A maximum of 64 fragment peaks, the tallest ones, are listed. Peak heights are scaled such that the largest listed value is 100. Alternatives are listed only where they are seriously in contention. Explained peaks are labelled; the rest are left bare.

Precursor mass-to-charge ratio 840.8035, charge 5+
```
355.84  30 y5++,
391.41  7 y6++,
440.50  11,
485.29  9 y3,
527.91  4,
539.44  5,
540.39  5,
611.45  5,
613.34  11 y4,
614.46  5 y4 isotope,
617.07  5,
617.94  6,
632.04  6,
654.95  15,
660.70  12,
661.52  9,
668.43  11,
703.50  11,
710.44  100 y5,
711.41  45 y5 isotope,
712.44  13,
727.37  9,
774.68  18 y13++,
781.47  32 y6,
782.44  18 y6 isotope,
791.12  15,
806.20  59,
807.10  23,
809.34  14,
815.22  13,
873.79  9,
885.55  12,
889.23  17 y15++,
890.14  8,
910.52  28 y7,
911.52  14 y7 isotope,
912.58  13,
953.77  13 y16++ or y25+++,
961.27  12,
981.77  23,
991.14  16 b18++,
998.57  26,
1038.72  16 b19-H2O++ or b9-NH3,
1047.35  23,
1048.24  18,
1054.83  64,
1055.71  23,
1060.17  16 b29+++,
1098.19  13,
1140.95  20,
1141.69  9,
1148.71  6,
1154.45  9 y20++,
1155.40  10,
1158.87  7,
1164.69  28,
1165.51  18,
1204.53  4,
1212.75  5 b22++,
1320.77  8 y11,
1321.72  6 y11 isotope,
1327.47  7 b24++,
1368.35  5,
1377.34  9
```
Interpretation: N[Deamidated]PFNKPNIETGENHN[Deamidated]GQSISNENDVKPISIEAPQFYR
Match confidence: 15%
Not ruled out: NPFNKPNIETGEN[Deamidated]HN[Deamidated]GQSISNENDVKPISIEAPQFYR - 10%; NPFN[Deamidated]KPNIETGENHN[Deamidated]GQSISNENDVKPISIEAPQFYR - 10%; NPFNKPNIETGENHN[Deamidated]GQ[Deamidated]SISNENDVKPISIEAPQFYR - 5%; something else - 60%

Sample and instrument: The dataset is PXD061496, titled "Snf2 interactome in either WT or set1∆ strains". This one is from Saccharomyces cerevisiae. Digestion of the proteins employed trypsin. Note that the instrument was Orbitrap Fusion. The fragment scans are low resolution (about ±0.5 m/z).